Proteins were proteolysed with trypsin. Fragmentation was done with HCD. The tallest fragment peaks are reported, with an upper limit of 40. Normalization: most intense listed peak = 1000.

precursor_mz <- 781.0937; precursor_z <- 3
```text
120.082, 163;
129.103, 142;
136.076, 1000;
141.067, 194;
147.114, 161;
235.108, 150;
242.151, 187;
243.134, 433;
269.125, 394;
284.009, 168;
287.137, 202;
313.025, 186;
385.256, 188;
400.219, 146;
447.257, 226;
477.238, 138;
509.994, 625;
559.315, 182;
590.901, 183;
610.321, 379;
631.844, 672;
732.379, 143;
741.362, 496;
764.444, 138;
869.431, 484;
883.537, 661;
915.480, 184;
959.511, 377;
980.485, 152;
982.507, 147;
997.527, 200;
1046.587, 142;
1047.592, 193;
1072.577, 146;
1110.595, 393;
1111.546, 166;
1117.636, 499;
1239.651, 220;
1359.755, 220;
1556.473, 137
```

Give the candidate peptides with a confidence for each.
KGTQLLEIYALEIQMYTAQK [confident]

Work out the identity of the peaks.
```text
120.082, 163 unknown;
129.103, 142 y1-H2O;
136.076, 1000 imm. Y;
141.067, 194 unknown;
147.114, 161 y1;
235.108, 150 internal YA;
242.151, 187 internal QL;
243.134, 433 internal LE;
269.125, 394 internal GTQ-H2O;
284.009, 168 unknown;
287.137, 202 internal GTQ;
313.025, 186 unknown;
385.256, 188 unknown;
400.219, 146 internal GTQL;
447.257, 226 y4;
477.238, 138 internal EIYA;
509.994, 625 unknown;
559.315, 182 b10(2+);
590.901, 183 unknown;
610.321, 379 y5;
631.844, 672 unknown;
732.379, 143 unknown;
741.362, 496 y6;
764.444, 138 unknown;
869.431, 484 y7;
883.537, 661 b8;
915.480, 184 unknown;
959.511, 377 unknown;
980.485, 152 unknown;
982.507, 147 y8;
997.527, 200 unknown;
1046.587, 142 b9;
1047.592, 193 unknown;
1072.577, 146 unknown;
1110.595, 393 unknown;
1111.546, 166 y9;
1117.636, 499 b10;
1239.651, 220 unknown;
1359.755, 220 b12;
1556.473, 137 unknown
```

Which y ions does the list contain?
y1, y4, y5, y6, y7, y8 and y9.

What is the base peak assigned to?
m/z 136.076 is assigned as imm. Y, that is, the immonium ion of tyrosine.

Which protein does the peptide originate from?
COP9 signalosome complex subunit 2 (COPS2, P61201), residues 190 to 209.

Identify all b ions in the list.
b8, b9, b10 and b12.